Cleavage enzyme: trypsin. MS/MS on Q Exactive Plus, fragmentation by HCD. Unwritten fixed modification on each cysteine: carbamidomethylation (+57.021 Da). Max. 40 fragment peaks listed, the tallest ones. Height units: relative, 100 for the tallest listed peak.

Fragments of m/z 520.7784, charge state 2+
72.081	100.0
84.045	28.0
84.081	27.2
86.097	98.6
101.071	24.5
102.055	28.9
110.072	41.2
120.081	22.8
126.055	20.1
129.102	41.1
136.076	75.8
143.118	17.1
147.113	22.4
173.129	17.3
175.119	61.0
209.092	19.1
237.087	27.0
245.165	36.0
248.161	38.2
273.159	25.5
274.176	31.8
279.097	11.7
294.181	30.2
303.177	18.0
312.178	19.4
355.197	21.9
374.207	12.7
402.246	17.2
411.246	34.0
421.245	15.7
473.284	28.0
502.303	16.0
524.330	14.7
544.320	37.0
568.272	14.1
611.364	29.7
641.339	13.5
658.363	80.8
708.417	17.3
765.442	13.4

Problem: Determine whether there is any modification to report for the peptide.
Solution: Yes. To be listed: cyclisation to pyroglutamate on the N-terminus.

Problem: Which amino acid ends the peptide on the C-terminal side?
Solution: Arginine [R].

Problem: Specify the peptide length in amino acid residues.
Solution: The peptide has 10 residues.

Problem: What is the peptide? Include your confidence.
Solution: (pyro)-QTAVNAAVQR - confident

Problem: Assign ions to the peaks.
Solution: 72.081 imm V | 658.363 y6 | 175.119 y1 | 544.320 y5 | 473.284 y4 | 84.045 a1 | 101.071 imm Q | 303.177 y2 | 402.246 y3 | 568.272 b6 | 641.339 y6-NH3

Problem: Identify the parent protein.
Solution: Adenomatous polyposis coli protein (Apc, Q61315), residues 1468 to 1477.

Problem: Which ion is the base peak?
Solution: You are looking at imm V at m/z 72.081, which corresponds to the immonium ion of valine.